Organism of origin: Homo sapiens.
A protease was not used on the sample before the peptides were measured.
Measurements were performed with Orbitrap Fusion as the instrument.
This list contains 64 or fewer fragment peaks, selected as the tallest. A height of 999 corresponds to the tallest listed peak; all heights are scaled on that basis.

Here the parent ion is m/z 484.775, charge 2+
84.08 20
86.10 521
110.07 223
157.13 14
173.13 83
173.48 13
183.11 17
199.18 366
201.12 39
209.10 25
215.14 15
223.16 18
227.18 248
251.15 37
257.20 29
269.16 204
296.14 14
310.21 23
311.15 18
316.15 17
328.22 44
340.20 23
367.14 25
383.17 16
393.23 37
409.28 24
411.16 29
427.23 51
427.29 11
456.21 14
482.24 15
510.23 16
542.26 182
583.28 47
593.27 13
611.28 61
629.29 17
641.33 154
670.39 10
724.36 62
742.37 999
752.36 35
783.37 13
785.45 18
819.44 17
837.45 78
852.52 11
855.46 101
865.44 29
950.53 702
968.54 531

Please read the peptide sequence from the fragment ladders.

Precursor m/z 484.775 at 2+ works out to 967.535 Da neutral mass.

Reading the y ions from the C-terminus, with water plus a proton (19.018) as the start:
y2 269.16: +250.14 = a gap, perhaps H + L/I
y3 340.20: +71.04 = A
y4 427.23: +87.03 = S
y5 542.26: +115.03 = D
y6 641.33: +99.07 = V
y7 742.37: +101.04 = T
y8 855.46: +113.09 = L/I
The whole peptide (MH+) lies 113.08 above the last y ion, matching L/I

The b-ion series, read from the N-terminus, with a start of 1.007 (one proton):
b2 227.18: +226.17 = a mass that would fit L/I + L/I
b3 328.22: +101.04 = T
b4 427.29: +99.07 = V
b 837.45: +410.16 = a stretch that the mass alone does not identify
Beyond the last b ion, up to the whole peptide (MH+, less water): 113.08 = L/I

Across the two ladders, b 837.45 to the complement of y 269.16: 137.06 = H

matched_peptide = LLTVDSAHL; calculated_mass = 967.534 Da. The ladders do not distinguish L from I.

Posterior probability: 0.99
Peak identities: imm(L/I) = 86.10, imm(H) = 110.07, internal-TV-CO = 173.13, internal-TV-H2O = 183.11, a2 = 199.18, internal-TV = 201.12, internal-AH = 209.10, internal-LT = 215.14, b2 = 227.18, y2-H2O = 251.15, y2 = 269.16, internal-SAH = 296.14, b3-H2O = 310.21, internal-TVD = 316.15, b3 = 328.22, y3 = 340.20, b4-H2O = 409.28, internal-DSAH = 411.16, y4 = 427.23, b4 = 427.29, y5 = 542.26, y6 = 641.33, y7-H2O = 724.36, y7 = 742.37, b8-H2O = 819.44, b8 = 837.45, y8 = 855.46, precursor = 968.54